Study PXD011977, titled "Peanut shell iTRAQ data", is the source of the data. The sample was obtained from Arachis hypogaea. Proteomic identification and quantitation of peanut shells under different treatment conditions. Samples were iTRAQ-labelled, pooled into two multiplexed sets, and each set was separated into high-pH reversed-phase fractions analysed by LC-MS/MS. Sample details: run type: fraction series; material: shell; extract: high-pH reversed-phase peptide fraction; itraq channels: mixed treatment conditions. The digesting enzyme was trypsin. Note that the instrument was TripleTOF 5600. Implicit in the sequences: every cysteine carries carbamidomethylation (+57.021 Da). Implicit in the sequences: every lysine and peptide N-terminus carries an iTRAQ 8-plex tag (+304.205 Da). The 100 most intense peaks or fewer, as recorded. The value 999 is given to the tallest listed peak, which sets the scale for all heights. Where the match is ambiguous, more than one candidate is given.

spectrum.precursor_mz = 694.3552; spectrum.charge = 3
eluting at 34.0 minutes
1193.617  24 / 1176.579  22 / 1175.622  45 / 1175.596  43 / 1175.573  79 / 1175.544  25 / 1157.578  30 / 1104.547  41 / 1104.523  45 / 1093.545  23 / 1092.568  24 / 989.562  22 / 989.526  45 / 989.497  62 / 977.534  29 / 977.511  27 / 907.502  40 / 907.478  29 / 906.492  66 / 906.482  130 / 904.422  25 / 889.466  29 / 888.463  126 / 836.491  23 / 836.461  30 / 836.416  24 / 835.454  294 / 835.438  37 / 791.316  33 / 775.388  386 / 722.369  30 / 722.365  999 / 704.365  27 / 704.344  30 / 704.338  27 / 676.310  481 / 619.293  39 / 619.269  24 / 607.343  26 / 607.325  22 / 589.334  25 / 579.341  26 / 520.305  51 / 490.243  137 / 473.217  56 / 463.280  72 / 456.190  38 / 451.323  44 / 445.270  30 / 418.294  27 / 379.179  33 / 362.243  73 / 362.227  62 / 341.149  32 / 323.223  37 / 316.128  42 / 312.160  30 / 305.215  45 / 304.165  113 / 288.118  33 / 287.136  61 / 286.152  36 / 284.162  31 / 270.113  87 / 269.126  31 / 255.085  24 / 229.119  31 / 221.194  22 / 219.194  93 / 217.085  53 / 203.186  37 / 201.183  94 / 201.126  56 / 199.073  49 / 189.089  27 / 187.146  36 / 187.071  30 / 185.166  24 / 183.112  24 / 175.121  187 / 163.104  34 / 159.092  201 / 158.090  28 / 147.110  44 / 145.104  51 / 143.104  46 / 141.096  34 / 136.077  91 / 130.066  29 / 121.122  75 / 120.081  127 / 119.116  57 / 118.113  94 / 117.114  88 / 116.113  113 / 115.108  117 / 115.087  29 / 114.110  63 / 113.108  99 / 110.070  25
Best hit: GTGSDLAADTLVGEWER
Assignment confidence: confident, 99%
Modified residues: only the fixed ones
Formula: C82[13C]7H141N24[15N]O32
Cleavages seen: 16 of 16
Protein: PPIase cyclophilin-type domain-containing protein (Ahy_A01g000313, A0A445EK65)
Residues: 185-201
Neutral mass: 2080.044 Da
Order taken from the database: none
Peak assignments:
722.365 b5
676.310 y5
775.388 y6
835.454 b6
159.092 immonium W
175.121 y1
490.243 y3
906.482 b7
888.463 y7
115.108 reporter ion
304.165 y2
116.113 reporter ion
113.108 reporter ion
118.113 reporter ion
117.114 reporter ion
1175.573 y10
121.122 reporter ion
362.243 b1
463.280 b2
114.110 reporter ion
989.497 y8
287.136 y2-NH3
119.116 reporter ion
201.126 internal-DL-CO
473.217 y3-NH3
217.085 internal-DT
520.305 b3
199.073 internal-DT-H2O
305.215 whole tag
1104.523 y9
1175.596 b10-H2O
619.293 y4
286.152 y2-H2O
379.179 y6-H2O++
229.119 internal-DL
187.071 internal-AD
445.270 b2-H2O
704.344 b5-H2O
836.461 b6 isotope
1157.578 y10-H2O
889.466 y7 isotope
907.478 b7 isotope
158.090 y1-NH3
189.089 internal-DT-CO
977.511 b8
607.343 b4
579.341 a4
589.334 b4-H2O
1092.568 b9
1193.617 b10
1176.579 y10 isotope